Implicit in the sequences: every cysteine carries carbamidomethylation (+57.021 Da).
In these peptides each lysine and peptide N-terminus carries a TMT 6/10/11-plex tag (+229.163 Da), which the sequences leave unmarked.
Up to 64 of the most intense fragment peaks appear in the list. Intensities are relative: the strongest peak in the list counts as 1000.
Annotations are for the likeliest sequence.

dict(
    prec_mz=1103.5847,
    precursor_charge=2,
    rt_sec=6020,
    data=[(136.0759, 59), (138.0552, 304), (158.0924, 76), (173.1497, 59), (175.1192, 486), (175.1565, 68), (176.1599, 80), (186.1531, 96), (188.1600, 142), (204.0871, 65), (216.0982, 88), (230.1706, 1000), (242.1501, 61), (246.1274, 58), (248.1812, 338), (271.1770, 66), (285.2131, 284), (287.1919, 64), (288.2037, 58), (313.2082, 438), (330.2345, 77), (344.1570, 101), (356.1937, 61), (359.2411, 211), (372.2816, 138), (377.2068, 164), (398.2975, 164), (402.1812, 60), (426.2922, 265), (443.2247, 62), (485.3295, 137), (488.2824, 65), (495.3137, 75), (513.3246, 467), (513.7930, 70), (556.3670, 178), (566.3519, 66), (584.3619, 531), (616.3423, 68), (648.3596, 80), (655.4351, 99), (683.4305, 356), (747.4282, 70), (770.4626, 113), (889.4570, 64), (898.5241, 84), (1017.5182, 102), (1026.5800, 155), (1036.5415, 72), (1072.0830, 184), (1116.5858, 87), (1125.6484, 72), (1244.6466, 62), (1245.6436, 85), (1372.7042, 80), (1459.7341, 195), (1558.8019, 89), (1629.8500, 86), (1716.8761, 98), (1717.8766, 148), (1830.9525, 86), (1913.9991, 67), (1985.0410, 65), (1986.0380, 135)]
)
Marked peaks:
- y1-NH3, 158.09
- y1, 175.12
- cleaved tag, 230.17
- y2-NH3, 271.18
- y2, 288.20
- int(SQQ), 344.16
- int(QQV), 356.19
- y3, 359.24
- b1, 377.21
- int(QCI), 402.18
- b2-CH4SO, 426.29
- int(VSQQ), 443.22
- y4, 488.28
- b3-CH4SO, 513.32
- b4-CH4SO, 584.36
- y5, 616.34
- b4, 648.36
- b5-CH4SO, 683.43
- b5, 747.43
- b6-CH4SO, 770.46
- y7, 889.46
- b7-CH4SO, 898.52
- y8, 1017.52
- b8-CH4SO, 1026.58
- y9, 1116.59
- b9-CH4SO, 1125.65
- y10, 1244.65
- y10 iso1, 1245.64
- y11, 1372.70
- y12, 1459.73
- y13, 1558.80
- y14, 1629.85
- y15, 1716.88
- y15 iso1, 1717.88
Best candidate: M[Oxidation]LSAVSQQVQCIQEALR [99%]
Chemical formula: C89[13C]4H161N26[15N]O30S2 | Calculated monoisotopic mass: 2205.1449 Da | Mass error: +4.5 ppm | Intensity explained: 60% | Cleavages seen: 15 of 16 | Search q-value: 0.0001 | Protein match: Cytoplasmic dynein 1 heavy chain 1 (Dync1h1, Q9JHU4) | Residues: 1965-1981 | Neutral mass: 2205.155 Da | Stretches of unproven order: C11-I12

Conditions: The sample was prepared from Mus musculus. Experimental condition: material: spinal cord, Triton X-100 insoluble fraction; extract: 0.5% Triton X-100 insoluble fraction. Proteins were proteolysed with trypsin. Which instrument? Orbitrap Fusion Lumos.